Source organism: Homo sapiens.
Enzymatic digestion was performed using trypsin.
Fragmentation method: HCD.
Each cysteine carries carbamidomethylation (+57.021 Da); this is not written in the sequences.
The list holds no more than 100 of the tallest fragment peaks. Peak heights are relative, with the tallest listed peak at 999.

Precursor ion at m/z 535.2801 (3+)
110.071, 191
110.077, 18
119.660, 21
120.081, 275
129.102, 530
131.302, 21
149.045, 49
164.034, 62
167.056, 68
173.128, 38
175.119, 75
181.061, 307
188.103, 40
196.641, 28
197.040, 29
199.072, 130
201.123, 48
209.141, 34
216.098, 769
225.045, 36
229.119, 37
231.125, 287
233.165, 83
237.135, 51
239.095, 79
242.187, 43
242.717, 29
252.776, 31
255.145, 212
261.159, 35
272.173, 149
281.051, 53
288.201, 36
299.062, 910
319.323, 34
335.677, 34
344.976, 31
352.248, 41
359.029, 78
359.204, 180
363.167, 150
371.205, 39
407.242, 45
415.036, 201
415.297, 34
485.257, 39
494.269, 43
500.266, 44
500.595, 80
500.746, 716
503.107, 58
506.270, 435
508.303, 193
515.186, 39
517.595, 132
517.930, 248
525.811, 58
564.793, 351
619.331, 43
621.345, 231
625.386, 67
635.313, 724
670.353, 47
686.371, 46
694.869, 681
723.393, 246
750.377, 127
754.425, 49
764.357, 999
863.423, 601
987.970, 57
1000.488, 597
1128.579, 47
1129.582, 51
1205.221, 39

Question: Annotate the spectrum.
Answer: 175.119 -> y1; 272.173 -> y2; 359.204 -> y3; 506.270 -> y4; 635.313 -> y5; 764.357 -> y6; 863.423 -> y7; 1000.488 -> y8; 500.746 -> y8++; 1128.579 -> y9; 564.793 -> y9++; 694.869 -> y11++; 216.098 -> b2; 363.167 -> b3; 371.205 -> b6++; 485.257 -> b8++; 255.145 -> y2-NH3; 199.072 -> b2-NH3; 723.393 -> b6-H2O; 188.103 -> a2; 201.123 -> internal VE-CO; 209.141 -> internal HV-CO; 229.119 -> internal VE; 233.165 -> internal FL-CO; 237.135 -> internal HV; 242.187 -> internal LK; 261.159 -> internal FL; 494.269 -> internal KHVE; 110.071 -> Imm-H; 120.081 -> Imm-F; 1129.582 -> y9 M+1

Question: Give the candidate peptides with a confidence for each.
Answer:
  SQFLKHVEEFSPR (99%)

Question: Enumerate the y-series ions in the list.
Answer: y1, y2, y3, y4, y5, y6, y7, y8, y9 and y11.

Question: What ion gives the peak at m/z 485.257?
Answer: Assignment for m/z 485.257: b8++, i.e. the first 8 residues (SQFLKHVE), charge 2+.

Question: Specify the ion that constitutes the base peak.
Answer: The ion y6 accounts for m/z 764.357: the last 6 residues (EEFSPR), charge 1+.

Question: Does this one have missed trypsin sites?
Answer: 1, on the C-terminal side of K5.